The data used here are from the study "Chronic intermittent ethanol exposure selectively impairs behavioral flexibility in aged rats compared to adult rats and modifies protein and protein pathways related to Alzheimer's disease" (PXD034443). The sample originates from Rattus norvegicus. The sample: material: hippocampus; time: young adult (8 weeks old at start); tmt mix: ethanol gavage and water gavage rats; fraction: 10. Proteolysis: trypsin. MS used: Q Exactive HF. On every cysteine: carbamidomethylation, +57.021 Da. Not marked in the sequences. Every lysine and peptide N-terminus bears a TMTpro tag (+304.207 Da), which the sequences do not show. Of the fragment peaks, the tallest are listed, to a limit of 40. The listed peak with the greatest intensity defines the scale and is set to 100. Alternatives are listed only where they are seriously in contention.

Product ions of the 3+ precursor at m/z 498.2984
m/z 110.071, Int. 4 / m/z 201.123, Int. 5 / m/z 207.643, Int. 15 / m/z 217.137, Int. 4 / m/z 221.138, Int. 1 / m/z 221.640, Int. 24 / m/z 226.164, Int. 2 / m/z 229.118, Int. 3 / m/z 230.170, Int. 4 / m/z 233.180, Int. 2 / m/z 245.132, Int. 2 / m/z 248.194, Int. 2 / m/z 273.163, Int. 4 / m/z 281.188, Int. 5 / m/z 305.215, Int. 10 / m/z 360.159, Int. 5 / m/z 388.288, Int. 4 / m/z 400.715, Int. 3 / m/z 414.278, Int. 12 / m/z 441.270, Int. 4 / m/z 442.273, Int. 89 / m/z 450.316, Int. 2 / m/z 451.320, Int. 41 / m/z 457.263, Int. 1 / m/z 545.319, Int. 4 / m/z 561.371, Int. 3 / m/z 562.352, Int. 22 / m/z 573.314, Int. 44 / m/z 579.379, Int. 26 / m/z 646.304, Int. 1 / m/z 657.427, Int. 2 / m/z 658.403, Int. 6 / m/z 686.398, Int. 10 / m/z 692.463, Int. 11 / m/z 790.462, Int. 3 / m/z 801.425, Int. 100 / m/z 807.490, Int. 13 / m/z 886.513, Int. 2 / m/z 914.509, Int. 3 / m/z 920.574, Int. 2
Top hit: HMLDLQK
Confidence in the match: almost certain, 99%
PTMs: only the fixed ones
Chemical formula: C54[13C]14H115N13[15N]4O17S
Monoisotopic mass: 1491.8729 Da
Intensity explained: 90%
Source protein: Endophilin-B2 (Sh3glb2, Q5PPJ9)
Organism: Rattus norvegicus
Residues whose order the peaks leave open: none
Peak identities: H immonium at 110.07; internal-LD-CO at 201.12; internal-ML-CO at 217.14; b1^2 at 221.64; y1^2 at 226.16; internal-LD at 229.12; internal-ML at 245.13; intact tag at 305.22; internal-MLD at 360.16; a1 at 414.28; b1 at 442.27; y1 at 451.32; a2 at 545.32; y2-H2O at 561.37; y2-NH3 at 562.35; b2 at 573.31; y2 at 579.38; a3 at 658.40; b3 at 686.40; y3 at 692.46; y4-NH3 at 790.46; b4 at 801.43; y4 at 807.49; a5 at 886.51; b5 at 914.51; y5 at 920.57